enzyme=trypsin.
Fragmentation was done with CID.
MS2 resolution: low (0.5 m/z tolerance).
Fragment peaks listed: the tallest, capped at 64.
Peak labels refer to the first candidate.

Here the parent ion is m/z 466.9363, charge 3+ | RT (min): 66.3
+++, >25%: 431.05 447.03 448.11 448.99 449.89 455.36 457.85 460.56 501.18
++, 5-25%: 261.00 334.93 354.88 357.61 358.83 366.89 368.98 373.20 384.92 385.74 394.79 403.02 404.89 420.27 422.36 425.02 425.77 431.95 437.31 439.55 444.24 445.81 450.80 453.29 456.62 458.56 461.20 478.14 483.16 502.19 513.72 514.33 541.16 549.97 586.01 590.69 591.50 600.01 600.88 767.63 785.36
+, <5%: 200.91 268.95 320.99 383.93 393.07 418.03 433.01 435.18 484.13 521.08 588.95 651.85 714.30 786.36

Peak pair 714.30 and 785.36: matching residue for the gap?
gap=71.06; residue=alanine (A); residue mass=71.04

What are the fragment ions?
| m/z | ion |
|---|---|
| 357.61 | b7²⁺ |
| 373.20 | y3 |
| 444.24 | y4 |
| 461.20 | parent-H2O³⁺ |
| 478.14 | b10²⁺ |
| 501.18 | y5 |
| 502.19 | y5 isotope |
| 600.01 | y12²⁺ |
| 714.30 | b7 |
| 785.36 | b8 |
| 786.36 | b8 isotope |

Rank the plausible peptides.
SLVETALALGATPR
Reliability: 0.99

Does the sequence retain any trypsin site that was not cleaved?
It has none.

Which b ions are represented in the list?
b7, b8 and b10.